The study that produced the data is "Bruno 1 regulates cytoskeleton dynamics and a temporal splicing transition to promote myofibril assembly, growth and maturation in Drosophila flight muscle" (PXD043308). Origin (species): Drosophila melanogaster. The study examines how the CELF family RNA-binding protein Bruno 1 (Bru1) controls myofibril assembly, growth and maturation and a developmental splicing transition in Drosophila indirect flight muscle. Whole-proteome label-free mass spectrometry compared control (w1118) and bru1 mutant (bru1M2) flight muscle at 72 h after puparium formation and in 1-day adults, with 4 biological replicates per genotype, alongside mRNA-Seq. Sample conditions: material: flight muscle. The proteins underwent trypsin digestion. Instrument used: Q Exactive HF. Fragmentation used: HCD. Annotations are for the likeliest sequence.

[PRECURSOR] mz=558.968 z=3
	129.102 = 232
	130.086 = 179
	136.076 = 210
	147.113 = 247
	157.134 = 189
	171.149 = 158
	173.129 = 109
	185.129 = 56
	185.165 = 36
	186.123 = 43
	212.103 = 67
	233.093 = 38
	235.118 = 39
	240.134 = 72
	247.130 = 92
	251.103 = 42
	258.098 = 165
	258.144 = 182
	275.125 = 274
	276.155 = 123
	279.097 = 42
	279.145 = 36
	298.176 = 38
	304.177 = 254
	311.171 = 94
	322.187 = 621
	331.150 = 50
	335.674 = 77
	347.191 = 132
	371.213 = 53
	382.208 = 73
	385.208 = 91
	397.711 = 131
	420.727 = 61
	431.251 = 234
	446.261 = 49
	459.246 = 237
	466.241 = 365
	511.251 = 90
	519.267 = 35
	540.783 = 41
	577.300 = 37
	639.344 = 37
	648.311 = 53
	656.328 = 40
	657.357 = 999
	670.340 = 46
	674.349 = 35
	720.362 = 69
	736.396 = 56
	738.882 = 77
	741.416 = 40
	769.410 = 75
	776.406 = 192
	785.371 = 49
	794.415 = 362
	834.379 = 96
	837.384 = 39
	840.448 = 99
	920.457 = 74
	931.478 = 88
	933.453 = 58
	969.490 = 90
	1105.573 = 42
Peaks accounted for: 147.113 y1; 129.102 y1-H2O; 258.144 y2-H2O; 130.086 y1-NH3; 171.149 a2; 276.155 y2; 738.882 y13²⁺; 920.457 y8; 1105.573 y9
Possible identities:
#1 VVGNSLK[Carbamidomethyl]SLEVSEEK | 0.40
Precursor neutral mass: 1673.882 Da